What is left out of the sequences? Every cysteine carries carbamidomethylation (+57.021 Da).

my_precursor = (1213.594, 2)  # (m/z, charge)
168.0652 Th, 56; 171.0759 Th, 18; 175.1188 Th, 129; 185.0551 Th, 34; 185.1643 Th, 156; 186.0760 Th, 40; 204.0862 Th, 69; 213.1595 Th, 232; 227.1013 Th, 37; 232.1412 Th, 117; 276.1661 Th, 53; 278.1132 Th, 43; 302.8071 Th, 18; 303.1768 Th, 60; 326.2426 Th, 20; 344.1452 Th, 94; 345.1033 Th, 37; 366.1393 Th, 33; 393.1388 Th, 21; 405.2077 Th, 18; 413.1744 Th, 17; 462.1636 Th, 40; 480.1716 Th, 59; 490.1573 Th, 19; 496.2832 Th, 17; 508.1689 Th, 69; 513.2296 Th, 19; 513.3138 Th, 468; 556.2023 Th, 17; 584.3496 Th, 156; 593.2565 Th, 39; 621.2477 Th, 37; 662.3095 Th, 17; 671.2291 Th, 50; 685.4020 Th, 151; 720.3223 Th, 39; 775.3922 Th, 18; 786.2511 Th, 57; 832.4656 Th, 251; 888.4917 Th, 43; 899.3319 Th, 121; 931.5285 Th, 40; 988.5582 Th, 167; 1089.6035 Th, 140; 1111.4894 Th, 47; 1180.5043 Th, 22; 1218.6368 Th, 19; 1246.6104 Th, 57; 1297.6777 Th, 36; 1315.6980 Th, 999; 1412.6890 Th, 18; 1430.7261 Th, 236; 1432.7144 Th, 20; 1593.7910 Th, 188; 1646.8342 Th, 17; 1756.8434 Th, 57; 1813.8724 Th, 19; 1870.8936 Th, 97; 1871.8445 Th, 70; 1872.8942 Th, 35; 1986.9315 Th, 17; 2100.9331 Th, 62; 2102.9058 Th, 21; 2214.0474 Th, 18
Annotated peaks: 1315.6980 y13+; 513.3138 y5+; 832.4656 y8+; 1430.7261 y14+; 213.1595 b2+; 1593.7910 y15+; 988.5582 y10+; 584.3496 y6+; 185.1643 a2+; 685.4020 y7+; 1089.6035 y11+; 175.1188 y1+; 232.1412 y2+; 1870.8936 y18+; 344.1452 int(LN[+0.9840]D); 2100.9331 y20+; 303.1768 y3+; 1756.8434 y16+; 1111.4894 b10+; 278.1132 int(GGY); 931.5285 y9+; 345.1033 int(N[+0.9840]DGG); 227.1013 int(PE); 1297.6777 y13-H2O+; 393.1388 int(DGGY); 326.2426 b3+; 1813.8724 y17+; 1218.6368 y12+; 2214.0474 y21+; 496.2832 y5-NH3+
Putative peptide: VLLN[+0.9840]DGGYYDPETGVFTAPLAGR
Probability: 95%
Other possibilities: -
Calculated monoisotopic mass: 2425.1802 Da
Explained intensity: 76%
Bonds covered: 19 of 22
Protein's organism: Homo sapiens
Stretches of unproven order: V1-L2, N4-D5, P19-L20

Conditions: Species sampled: Homo sapiens. Proteolytic enzyme: trypsin. Instrument and fragmentation method: Q Exactive HF, HCD.